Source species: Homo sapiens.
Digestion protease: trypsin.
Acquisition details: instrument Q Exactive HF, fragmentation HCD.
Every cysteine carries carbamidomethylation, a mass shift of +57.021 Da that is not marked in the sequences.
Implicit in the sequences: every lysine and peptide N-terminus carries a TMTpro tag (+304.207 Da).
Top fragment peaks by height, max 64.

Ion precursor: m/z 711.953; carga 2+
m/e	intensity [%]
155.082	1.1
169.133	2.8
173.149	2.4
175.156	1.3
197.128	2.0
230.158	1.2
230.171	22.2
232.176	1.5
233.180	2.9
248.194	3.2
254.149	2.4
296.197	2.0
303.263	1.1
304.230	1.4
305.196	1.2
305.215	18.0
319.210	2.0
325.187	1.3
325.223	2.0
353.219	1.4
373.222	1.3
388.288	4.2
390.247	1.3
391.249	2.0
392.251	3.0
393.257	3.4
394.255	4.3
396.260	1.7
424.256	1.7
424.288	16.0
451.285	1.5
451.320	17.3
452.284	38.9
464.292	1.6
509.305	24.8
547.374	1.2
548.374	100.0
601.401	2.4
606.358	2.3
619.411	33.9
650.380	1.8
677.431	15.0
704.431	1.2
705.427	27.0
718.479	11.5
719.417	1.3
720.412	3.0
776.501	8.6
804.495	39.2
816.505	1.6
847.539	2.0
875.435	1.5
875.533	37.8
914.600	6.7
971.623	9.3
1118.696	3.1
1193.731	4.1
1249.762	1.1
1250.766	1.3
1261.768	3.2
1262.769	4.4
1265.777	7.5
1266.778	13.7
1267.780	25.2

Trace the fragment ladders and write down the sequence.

The precursor ion at m/z 711.953 carries charge 2+, so its neutral mass is 1421.891 Da.

y series (read from the C-terminus; start 19.018, water plus a proton):
y1 451.320: +432.302 = K(+304.21)
y2 548.374: +97.054 = P
y3 619.411: +71.037 = A
y4 718.479: +99.068 = V
y6 914.600: +196.121 = a gap (could be P + V, in either order)
y7 971.623: +57.023 = G
From the last y ion to the intact peptide (MH+): 451.28 = F with the terminal +304.21

b series from the N-terminal end, starting value H+ (1.007):
b1 452.284: +451.277 = F with the terminal +304.21
b2 509.305: +57.021 = G
b3 606.358: +97.053 = P
b4 705.427: +99.069 = V
b5 804.495: +99.068 = V
b6 875.533: +71.038 = A
Going from the last b ion to the whole peptide (MH+ minus water): 529.36 = a gap (could be K(+304.21) + P, in either order)

The peptide in the match is FGPVVAPK, at 1421.889 Da by calculation.

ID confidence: secure, 99%
Peak annotations: 155.082 int. GP, 169.133 int. PV-CO, 197.128 int. PV, 254.149 int. GPV, 296.197 int. PVV, 305.215 whole tag, 353.219 int. GPVV, 424.288 a1, 451.320 y1, 452.284 b1, 509.305 b2, 548.374 y2, 601.401 y3-H2O, 606.358 b3, 619.411 y3, 677.431 a4, 705.427 b4, 718.479 y4, 776.501 a5, 804.495 b5, 847.539 a6, 875.533 b6, 914.600 y6, 971.623 y7